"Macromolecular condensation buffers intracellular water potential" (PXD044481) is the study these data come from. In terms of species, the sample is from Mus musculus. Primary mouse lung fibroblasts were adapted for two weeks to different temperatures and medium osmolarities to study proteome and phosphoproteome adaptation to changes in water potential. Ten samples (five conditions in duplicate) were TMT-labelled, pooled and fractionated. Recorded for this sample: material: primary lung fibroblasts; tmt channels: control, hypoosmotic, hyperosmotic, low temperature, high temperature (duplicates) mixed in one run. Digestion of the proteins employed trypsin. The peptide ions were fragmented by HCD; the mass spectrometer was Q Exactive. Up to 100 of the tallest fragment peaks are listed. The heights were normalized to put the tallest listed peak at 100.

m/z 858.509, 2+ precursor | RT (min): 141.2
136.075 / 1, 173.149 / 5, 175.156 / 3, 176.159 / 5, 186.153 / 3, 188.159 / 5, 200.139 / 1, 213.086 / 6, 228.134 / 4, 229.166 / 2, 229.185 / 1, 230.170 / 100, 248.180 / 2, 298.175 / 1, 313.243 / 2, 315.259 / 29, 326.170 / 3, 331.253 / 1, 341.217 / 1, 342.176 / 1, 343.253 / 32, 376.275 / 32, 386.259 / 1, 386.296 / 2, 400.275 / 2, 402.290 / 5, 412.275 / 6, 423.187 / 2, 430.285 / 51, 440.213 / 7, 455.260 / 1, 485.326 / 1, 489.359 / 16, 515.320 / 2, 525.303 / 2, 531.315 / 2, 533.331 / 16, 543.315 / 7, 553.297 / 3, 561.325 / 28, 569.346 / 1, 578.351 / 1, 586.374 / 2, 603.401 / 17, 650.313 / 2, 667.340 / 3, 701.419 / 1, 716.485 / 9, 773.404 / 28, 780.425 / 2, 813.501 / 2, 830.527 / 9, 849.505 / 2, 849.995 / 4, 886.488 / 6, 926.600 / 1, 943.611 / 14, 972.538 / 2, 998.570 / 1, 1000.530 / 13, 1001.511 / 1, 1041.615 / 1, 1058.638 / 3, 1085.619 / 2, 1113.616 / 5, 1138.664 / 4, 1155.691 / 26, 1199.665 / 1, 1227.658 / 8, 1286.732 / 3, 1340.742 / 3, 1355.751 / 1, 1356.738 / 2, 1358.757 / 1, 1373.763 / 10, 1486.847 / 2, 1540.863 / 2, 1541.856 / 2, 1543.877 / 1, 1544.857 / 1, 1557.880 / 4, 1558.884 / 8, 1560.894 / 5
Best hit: [+229.1629]-ISMPDLNLNLK[+229.1629], 99%
Modifications: a TMT 6/10/11-plex tag on the N-terminus and a TMT 6/10/11-plex tag on K11; Elemental formula: C71[13C]8H136N16[15N]2O21S; Theoretical neutral mass: 1715.0057 Da; Backbone bonds with an ion: 10 of 10; Protein: AHNAK nucleoprotein (Ahnak, E9Q616); Protein positions: 2947-2957; Organism: Mus musculus; Measured neutral mass: 1715.003 Da; Stretches of unproven order: none
Ion assignments: y1 (376.275); y2 (489.359); y3 (603.401); y4 (716.485); y5 (830.527); y6 (943.611); y7 (1058.638); y8 (1155.691); y8++ (578.351); y9 (1286.732); y10 (1373.763); b1 (343.253); b2 (430.285); b3 (561.325); b5 (773.404); b6 (886.488); b7 (1000.530); b8 (1113.616); b9 (1227.658); b10 (1340.742); y3-NH3 (586.374); y5-NH3 (813.501); y7-NH3 (1041.615); y8-NH3 (1138.664); y8-H2O++ (569.346); y10-H2O (1355.751); y10-NH3 (1356.738); b2-H2O (412.275); b3-H2O (543.315); a1 (315.259); a2 (402.290); a3 (533.331); a7 (972.538); a8 (1085.619); a9 (1199.665); p-H2O++ (849.505); p-NH3++ (849.995); int. LN-CO (200.139); int. PD (213.086); int. LN (228.134); int. PDL (326.170); int. LNL (341.217); int. NLN (342.176); int. PDLN (440.213); int. LNLN (455.260); int. PDLNL (553.297); int. PDLNLN (667.340); tag ion (230.170)